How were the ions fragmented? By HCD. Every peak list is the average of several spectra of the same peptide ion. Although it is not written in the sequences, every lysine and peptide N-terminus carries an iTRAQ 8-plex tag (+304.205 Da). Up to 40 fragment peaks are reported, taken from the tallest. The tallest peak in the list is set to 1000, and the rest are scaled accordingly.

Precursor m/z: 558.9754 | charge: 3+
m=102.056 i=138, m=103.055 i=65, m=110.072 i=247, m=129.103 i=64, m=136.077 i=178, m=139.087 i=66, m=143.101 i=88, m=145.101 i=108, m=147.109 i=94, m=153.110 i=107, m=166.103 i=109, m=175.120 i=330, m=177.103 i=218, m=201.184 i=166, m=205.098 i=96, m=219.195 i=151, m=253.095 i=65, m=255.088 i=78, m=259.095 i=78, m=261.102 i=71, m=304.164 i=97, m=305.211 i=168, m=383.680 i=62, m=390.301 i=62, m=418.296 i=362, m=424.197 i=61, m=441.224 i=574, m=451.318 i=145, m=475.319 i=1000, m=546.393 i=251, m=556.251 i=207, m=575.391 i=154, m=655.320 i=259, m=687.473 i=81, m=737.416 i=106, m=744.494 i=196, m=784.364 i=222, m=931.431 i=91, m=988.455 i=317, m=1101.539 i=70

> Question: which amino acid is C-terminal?
R = arginine.

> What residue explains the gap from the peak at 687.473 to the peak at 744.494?
The gap amounts to 57.021; the matching residue is glycine (G) at residue mass 57.021.

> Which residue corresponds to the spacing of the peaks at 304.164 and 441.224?
The step is 137.060; histidine (H) has residue mass 137.059 and matches it.

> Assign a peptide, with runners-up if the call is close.
- LGVLGFEVDHER (prob. 99%)

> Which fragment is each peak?
immonium E: 102.06
immonium H: 110.07
y1: 175.12
internal GF-CO: 177.10
internal GF: 205.10
internal DH: 253.10
y2: 304.16
intact tag: 305.21
y6-H2O^2+: 383.68
a1: 390.30
b1: 418.30
y3-NH3: 424.20
y3: 441.22
b2: 475.32
a3: 546.39
y4: 556.25
y5: 655.32
b4: 687.47
b5: 744.49
y6: 784.36
y7: 931.43
y8: 988.46
y9: 1101.54

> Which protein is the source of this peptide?
Acetate kinase (ackA, P0A6A3), residues 349 to 360.

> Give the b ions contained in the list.
b1, b2, b4 and b5.